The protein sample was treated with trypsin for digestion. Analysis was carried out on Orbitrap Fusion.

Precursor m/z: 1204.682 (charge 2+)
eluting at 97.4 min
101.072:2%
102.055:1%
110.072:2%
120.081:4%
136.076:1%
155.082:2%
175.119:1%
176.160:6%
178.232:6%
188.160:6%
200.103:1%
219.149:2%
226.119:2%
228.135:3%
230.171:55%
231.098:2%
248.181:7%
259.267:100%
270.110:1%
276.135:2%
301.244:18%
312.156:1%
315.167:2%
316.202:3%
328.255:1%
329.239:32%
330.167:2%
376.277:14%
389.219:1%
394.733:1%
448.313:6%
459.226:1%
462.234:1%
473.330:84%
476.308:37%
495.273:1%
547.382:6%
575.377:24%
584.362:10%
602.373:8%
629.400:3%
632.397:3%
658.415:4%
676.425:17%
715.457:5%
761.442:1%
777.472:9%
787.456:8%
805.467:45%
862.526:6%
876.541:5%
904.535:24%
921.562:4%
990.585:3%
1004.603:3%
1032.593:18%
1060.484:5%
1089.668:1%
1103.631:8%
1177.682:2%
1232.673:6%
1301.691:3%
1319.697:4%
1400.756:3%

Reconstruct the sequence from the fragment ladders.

For precursor m/z 1204.682 and charge 2+: neutral mass 2407.349 Da.

y ladder, starting at 19.018 for water plus a proton, read from the C-terminus:
y1 376.277: +357.259 = K(+229.16)
y2 473.330: +97.053 = P
y3 602.373: +129.043 = E
y4 715.457: +113.084 = L/I
y5 862.526: +147.069 = F
y6 990.585: +128.059 = Q
The gap from the last y ion to the whole peptide (MH+) is 1417.77, which corresponds to residues left unassigned

From a start of one proton (1.007), the b ions read from the N-terminal end:
b1 329.239: +328.232 = V with the terminal +229.16
b2 476.308: +147.069 = F
b3 575.377: +99.069 = V
b4 676.425: +101.048 = T
b5 805.467: +129.042 = E
b6 904.535: +99.068 = V
b7 1032.593: +128.058 = Q
b8 1103.631: +71.038 = A
b9 1232.673: +129.042 = E
b10 1319.697: +87.024 = S

Across the two ladders, b 1319.697 to the complement of y 990.585: 99.08 = V

The peptide that matches is [TMT6plex]-VFVTEVQAESVQFLEPK[TMT6plex], with a calculated mass of 2407.340 Da. The masses do not tell L from I, so that choice is not read from the ladders.

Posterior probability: 0.99
Fragment matches: immonium Q 101.072; immonium E 102.055; immonium F 120.081; int. QA 200.103; int. VQ 228.135; whole tag 230.171; int. TE 231.098; int. QF 276.135; a1 301.244; int. VTE-H2O 312.156; int. SVQ 315.167; b1 329.239; int. VTE 330.167; y1 376.277; int. QFL 389.219; a2 448.313; int. SVQF 462.234; y2 473.330; b2 476.308; a3 547.382; b3 575.377; y3-H2O 584.362; y3 602.373; b4-H2O 658.415; b4 676.425; y4 715.457; a5 777.472; b5-H2O 787.456; b5 805.467; y5 862.526; a6 876.541; b6 904.535; y6 990.585; a7 1004.603; b7 1032.593; b8 1103.631; b9 1232.673; b10-H2O 1301.691; b10 1319.697; b11-H2O 1400.756